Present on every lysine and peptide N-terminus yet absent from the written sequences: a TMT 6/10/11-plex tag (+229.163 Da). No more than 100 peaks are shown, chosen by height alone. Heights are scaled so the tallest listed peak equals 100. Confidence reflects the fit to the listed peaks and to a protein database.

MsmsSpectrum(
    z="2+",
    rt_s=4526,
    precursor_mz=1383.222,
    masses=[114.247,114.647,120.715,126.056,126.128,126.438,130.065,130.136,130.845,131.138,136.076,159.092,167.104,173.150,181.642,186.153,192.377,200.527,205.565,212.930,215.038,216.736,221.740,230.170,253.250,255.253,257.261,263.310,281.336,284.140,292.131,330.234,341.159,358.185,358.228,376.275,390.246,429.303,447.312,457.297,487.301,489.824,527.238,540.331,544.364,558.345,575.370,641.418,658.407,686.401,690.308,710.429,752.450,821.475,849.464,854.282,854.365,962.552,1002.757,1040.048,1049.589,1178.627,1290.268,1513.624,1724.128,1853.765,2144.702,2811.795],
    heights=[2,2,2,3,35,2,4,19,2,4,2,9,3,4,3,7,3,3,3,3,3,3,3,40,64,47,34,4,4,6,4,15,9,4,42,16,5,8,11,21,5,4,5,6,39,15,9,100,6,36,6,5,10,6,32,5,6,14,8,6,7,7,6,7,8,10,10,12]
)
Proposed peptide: QVTQYISEEPWGWYQPPAK
Match confidence: 99%
Also possible: none in contention
Modified residues: only the fixed ones
Theoretical neutral mass: 2764.4266 Da
Protein's organism: Pisum sativum
Observed mass: 2764.429 Da
Order not shown by the fragments: E9-Q15
Annotated peaks: y4+ (641.418), b1+ (358.228), cleaved tag (230.170), y3+ (544.364), b4+ (686.401), tag reporter (126.128), b5+ (849.464), b2+ (457.297), tag reporter (130.136), y1+ (376.275), b3+ (558.345), a1+ (330.234), b6+ (962.552), y2+ (447.312), y5-NH3+ (752.450), immonium W (159.092), internal PWG (341.159), a2+ (429.303), b8+ (1178.627), b7+ (1049.589), a5+ (821.475), internal PW (284.140), internal PWGWY (690.308), a4+ (658.407), b3-H2O+ (540.331), internal PWGW (527.238), internal QY (292.131), tag reporter (131.138), immonium Y (136.076)

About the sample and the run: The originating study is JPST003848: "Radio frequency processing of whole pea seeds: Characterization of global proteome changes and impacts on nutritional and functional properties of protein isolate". Organism of origin: Lathyrus oleraceus subsp. oleraceus. Recorded for this sample: material: seed protein isolate. Cleavage enzyme: trypsin. The mass spectrometer was Q Exactive.